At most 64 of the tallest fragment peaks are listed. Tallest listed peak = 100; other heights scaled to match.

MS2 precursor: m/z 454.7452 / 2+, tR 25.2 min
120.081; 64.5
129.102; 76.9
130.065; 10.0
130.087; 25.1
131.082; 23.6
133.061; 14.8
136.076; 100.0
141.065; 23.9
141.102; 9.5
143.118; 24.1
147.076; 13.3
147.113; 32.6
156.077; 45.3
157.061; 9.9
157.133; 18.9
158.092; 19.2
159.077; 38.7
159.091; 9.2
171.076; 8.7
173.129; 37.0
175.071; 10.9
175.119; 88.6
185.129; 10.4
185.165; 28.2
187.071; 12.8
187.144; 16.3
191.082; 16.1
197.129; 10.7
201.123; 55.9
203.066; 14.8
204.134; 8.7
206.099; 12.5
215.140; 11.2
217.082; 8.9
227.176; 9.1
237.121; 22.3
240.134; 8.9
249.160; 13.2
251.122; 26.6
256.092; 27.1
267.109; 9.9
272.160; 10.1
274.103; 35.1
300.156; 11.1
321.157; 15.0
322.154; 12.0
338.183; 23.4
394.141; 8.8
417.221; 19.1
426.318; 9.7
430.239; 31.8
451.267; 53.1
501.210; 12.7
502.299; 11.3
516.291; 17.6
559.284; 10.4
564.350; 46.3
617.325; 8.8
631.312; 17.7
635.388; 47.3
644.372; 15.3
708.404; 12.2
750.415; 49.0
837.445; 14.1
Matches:
#1 ASDALLYR	high, 99%
Modifications: none
Chemical formula: C40H65N11O13
Monoisotopic mass: 907.4763 Da
Intensity explained: 40%
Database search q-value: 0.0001
Source protein: Cytochrome c oxidase subunit 7A2, mitochondrial (Cox7a2, P48771)
Residues: 49-56
Protein's organism: Mus musculus
Termini: one end was not made by the enzyme
Order taken from the database: none
Marked peaks: 131.082 -> a2, 136.076 -> imm Y, 141.065 -> b2-H2O, 158.092 -> y1-NH3, 159.077 -> b2, 175.119 -> y1, 256.092 -> b3-H2O, 274.103 -> b3, 300.156 -> int. DAL, 321.157 -> y2-NH3, 338.183 -> y2, 451.267 -> y3, 564.350 -> y4, 635.388 -> y5, 750.415 -> y6, 837.445 -> y7

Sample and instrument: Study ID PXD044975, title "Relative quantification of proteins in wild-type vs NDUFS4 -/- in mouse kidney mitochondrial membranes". The sample derives from Mus musculus. Sample details: material: kidney mitochondrial membranes; genotype: Ndufs4 knockout (-/-); health: Leigh syndrome model; time: age 4-5 weeks. The protease used was trypsin. Mass spectrometer: Q Exactive HF. Fragmentation method: HCD.